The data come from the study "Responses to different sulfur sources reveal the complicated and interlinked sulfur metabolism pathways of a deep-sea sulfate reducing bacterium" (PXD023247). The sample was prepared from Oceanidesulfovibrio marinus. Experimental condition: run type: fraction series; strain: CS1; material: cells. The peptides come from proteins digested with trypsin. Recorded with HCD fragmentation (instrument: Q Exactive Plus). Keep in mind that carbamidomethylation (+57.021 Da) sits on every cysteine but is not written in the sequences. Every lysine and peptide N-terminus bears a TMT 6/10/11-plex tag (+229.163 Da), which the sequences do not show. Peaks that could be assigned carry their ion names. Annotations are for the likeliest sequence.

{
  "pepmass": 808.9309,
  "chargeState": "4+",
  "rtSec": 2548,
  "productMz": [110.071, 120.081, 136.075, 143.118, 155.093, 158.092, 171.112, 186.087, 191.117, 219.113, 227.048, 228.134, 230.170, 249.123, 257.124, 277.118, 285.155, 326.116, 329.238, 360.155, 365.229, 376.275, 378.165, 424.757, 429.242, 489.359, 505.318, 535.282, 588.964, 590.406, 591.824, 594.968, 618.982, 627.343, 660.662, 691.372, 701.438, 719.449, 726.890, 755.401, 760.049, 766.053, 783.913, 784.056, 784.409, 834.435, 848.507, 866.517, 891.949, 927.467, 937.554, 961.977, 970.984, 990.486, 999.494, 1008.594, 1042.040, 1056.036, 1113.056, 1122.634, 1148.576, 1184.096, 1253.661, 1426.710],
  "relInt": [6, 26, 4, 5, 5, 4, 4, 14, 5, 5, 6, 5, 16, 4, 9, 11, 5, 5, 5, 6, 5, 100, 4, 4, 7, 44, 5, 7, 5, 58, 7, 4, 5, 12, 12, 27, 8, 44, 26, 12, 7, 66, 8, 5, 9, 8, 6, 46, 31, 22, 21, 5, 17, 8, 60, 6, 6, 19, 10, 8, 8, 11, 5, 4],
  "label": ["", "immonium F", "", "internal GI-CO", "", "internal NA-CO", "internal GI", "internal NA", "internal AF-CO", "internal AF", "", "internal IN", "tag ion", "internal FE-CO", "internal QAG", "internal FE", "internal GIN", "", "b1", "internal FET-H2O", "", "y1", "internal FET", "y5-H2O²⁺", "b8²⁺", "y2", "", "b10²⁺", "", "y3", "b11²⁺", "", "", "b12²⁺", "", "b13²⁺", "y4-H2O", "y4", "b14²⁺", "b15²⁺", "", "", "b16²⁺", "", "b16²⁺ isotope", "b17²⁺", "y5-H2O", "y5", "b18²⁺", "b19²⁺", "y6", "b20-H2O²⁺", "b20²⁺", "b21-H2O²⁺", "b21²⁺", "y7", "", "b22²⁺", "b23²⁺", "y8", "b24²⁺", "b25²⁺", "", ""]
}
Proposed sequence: VGGSGGGRPDLAQAGGTDASGINAAFETLK
Confidence: high, 99%
Mods: only the fixed ones
Molecular formula: C132[13C]8H228N38[15N]2O47
Protein match: Alanine--tRNA ligase (alaS, A0ABX6NMT4)
Species: Oceanidesulfovibrio marinus
Neutral mass: 3231.694 Da
Order taken from the database: G2-R8, P9-D10